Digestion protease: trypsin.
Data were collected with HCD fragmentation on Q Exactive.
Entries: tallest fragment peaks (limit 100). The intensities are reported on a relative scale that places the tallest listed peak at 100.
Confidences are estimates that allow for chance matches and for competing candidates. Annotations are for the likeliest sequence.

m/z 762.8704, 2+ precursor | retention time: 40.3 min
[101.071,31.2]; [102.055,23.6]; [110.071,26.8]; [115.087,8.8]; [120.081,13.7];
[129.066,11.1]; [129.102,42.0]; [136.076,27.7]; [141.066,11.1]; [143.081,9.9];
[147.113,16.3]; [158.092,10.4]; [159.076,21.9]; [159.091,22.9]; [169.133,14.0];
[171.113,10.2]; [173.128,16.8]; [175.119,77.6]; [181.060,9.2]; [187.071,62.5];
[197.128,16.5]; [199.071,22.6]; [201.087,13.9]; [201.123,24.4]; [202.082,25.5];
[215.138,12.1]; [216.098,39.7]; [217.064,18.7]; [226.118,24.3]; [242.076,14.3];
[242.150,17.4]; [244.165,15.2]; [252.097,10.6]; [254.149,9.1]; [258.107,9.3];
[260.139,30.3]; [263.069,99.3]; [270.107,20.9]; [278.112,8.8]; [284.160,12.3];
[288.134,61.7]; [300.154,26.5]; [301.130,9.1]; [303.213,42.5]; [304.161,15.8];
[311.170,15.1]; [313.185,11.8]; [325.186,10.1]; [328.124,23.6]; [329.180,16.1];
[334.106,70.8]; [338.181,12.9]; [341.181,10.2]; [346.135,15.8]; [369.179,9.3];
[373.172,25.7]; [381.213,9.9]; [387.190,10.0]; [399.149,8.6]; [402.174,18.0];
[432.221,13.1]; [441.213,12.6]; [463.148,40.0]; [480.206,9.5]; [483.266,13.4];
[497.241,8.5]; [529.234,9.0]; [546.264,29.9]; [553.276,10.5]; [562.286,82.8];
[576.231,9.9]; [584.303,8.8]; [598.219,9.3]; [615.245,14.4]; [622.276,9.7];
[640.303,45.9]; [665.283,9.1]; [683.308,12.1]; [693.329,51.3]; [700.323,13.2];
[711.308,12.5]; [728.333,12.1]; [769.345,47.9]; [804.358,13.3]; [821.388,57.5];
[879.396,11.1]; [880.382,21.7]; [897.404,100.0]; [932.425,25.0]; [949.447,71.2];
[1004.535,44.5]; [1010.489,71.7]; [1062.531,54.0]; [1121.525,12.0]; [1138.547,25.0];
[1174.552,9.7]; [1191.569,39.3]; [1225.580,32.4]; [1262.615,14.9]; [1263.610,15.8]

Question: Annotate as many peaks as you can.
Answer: y1 +R = 175.119 | y2 +Y = 338.181 | y4 +NT = 553.276 | y5 +S = 640.303 | y6 +E = 769.345 | y7 +Q = 897.404 | y8 +I = 1010.489 | y9 +Q = 1138.547 | y10 +S = 1225.580 | b2 +GE = 187.071 | b3 +L = 300.154 | b4 +S = 387.190 | y1-NH3 = 158.092 | y7-H2O = 879.396 | y7-NH3 = 880.382 | y9-NH3 = 1121.525 | b4-H2O = 369.179 | a2 = 159.076 | int(LSQ-H2O) = 311.170 | int(LSQ) = 329.180 | immonium Q = 101.071 | immonium E = 102.055 | immonium Y = 136.076

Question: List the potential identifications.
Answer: GELSQIQESNTYR (confident)

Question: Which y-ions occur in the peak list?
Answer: y1, y2, y4, y5, y6, y7, y8, y9 and y10.